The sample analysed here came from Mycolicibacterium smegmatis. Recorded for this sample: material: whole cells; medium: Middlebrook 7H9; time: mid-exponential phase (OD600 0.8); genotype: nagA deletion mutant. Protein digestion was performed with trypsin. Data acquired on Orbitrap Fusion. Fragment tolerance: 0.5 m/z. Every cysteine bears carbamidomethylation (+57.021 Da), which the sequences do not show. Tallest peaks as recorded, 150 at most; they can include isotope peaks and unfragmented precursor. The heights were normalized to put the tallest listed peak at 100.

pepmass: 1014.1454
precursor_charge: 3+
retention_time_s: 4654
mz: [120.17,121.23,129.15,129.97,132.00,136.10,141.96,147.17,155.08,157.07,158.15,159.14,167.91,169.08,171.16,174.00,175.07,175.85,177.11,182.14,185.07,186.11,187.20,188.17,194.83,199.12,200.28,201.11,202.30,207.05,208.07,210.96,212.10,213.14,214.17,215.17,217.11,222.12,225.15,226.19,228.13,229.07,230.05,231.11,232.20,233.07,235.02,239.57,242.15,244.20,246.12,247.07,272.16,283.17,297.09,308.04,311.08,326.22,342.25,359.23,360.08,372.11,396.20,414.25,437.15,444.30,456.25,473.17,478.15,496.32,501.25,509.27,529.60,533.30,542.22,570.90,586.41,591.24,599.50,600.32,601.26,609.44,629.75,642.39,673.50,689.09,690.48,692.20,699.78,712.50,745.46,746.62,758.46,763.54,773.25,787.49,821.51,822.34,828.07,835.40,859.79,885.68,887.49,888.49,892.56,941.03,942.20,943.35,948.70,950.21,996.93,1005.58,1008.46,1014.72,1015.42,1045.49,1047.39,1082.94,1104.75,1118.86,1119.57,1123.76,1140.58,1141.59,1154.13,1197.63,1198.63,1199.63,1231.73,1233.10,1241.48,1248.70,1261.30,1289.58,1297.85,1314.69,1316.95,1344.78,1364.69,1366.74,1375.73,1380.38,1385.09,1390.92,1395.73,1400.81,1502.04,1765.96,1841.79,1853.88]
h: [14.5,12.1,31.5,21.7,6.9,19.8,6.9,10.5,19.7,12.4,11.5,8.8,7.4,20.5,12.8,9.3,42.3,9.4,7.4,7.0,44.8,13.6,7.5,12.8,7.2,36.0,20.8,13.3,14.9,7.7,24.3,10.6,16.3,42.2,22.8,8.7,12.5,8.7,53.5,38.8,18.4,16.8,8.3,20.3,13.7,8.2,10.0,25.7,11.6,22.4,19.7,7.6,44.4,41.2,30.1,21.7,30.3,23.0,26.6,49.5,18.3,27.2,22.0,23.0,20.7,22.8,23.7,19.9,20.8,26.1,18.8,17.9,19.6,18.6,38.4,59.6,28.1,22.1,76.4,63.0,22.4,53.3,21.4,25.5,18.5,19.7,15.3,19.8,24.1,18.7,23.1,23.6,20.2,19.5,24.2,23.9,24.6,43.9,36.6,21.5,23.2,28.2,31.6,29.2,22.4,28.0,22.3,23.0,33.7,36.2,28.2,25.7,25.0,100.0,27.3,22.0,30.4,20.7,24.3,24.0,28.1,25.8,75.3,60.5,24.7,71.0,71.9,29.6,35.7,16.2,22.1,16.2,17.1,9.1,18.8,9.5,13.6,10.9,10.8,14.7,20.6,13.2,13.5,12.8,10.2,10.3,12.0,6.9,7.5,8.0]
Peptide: SHM[Oxidation]EVLDDLNAAGFGNGVGPGVYDIHSPR
Probability correct: 0.99
Modifications: oxidation on M3 | Theoretical neutral mass: 3039.4145 Da | Error: -0.0 ppm | Intensity explained: 24% | Cleavages seen: 15 of 28 | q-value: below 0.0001 | Taxon: Mycolicibacterium smegmatis | Residues whose order the peaks leave open: S1-H2, V5-D8, L9-A11, A12-F14, N16-V18, P20-V22, Y23-D24
Fragment annotation:
* 599.50 = y11²⁺
* 1140.58 = y10
* 1197.63 = y11
* 1141.59 = y10 13C
* 225.15 = b2
* 609.44 = y5
* 359.23 = y3
* 272.16 = y2
* 175.07 = y1
* 887.49 = y7
* 372.11 = b3
* 496.32 = y4
* 1008.46 = p-H2O³⁺
* 787.49 = b15²⁺
* 943.35 = b8
* 444.30 = y7²⁺
* 1241.48 = b11
* 835.40 = b16-H2O²⁺
* 473.17 = a4
* 136.10 = immonium Y
* 501.25 = b4
* 509.27 = y15³⁺
* 120.17 = immonium F
* 1385.09 = b27²⁺
* 1853.88 = y19-NH3